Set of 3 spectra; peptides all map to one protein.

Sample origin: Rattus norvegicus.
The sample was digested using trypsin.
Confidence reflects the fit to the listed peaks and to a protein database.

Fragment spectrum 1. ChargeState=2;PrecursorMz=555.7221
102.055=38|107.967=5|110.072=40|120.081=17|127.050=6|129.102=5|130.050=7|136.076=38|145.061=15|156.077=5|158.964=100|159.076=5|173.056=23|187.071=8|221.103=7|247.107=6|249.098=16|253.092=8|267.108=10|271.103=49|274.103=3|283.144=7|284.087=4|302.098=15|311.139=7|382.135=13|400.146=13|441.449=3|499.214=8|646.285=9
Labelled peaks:
271.10  y(2)
400.15  y(3)
499.21  y(4)
646.29  y(5)
173.06  b(2)
302.10  b(3)
253.09  y(2)-H2O
382.14  y(3)-H2O
284.09  b(3)-H2O
145.06  a(2)
274.10  a(3)
159.08  int. GE-CO
187.07  int. GE
249.10  int. EH-H2O
267.11  int. EH
283.14  int. YF-CO
311.14  int. YF
102.06  imm. E
110.07  imm. H
120.08  imm. F
136.08  imm. Y
Peptide call: DGEYFVEHD
Conf.: 99%

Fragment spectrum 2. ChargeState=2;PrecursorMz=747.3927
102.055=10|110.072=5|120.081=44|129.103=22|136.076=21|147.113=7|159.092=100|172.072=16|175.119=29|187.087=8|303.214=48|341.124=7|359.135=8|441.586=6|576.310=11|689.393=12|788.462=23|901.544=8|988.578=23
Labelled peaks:
175.12  y(1)
303.21  y(2)
576.31  y(5)
689.39  y(6)
788.46  y(7)
901.54  y(8)
988.58  y(9)
359.14  b(3)
341.12  b(3)-H2O
120.08  imm. F
159.09  imm. W
Peptide call: GDWFSIVLASDKR
Conf.: 99%

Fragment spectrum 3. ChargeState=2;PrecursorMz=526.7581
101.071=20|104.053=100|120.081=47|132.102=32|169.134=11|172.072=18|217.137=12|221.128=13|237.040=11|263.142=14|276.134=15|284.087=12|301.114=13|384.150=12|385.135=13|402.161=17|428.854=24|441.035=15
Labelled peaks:
132.10  y(1)
263.14  y(2)
172.07  b(2)
301.11  b(3)
402.16  b(4)
284.09  b(3)-NH3
384.15  b(4)-H2O
385.14  b(4)-NH3
276.13  int. FQ
101.07  imm. Q
104.05  imm. M
120.08  imm. F
Peptide call: NGETFQLML
Conf.: 99%

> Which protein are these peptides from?
RCG31930 (Mup4, A0A8I6A4R9).

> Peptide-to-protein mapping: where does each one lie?
GDWFSIVLASDKR (36-48), DGEYFVEHD (96-104), NGETFQLML (129-137).

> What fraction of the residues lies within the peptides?
They cover 17% of the protein, 31 of its 181 residues.